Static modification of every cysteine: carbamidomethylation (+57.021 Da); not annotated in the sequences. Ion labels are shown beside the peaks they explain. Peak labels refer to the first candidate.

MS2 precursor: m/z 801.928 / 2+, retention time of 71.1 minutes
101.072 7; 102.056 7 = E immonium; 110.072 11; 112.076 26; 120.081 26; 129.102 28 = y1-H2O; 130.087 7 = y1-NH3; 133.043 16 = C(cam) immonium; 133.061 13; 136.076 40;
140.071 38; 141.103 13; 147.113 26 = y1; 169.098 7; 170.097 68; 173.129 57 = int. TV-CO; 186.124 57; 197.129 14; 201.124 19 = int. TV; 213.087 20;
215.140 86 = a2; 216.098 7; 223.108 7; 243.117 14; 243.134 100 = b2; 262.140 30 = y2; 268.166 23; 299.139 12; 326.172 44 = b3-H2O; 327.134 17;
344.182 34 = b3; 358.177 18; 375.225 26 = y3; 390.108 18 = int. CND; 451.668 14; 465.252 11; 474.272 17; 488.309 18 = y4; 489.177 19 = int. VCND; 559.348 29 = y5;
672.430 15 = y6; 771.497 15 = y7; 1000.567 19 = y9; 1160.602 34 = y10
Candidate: LETVCNDVLALLDK (confidence 99%)
Elemental formula: C69H119N17O24S; Theoretical neutral mass: 1601.8335 Da; Bonds covered: 11 of 13; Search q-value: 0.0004; Precursor neutral mass: 1601.841 Da; Peptide ends: one end was not made by the enzyme; Order not fixed by the main ion series: L1-E2, N6-D7

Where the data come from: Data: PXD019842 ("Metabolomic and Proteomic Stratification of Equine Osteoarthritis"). The sample was sourced from Equus caballus. The sample: material: synovial fluid; extract: ProteoMiner depleted. The proteins had been digested by trypsin. Acquired on Q Exactive.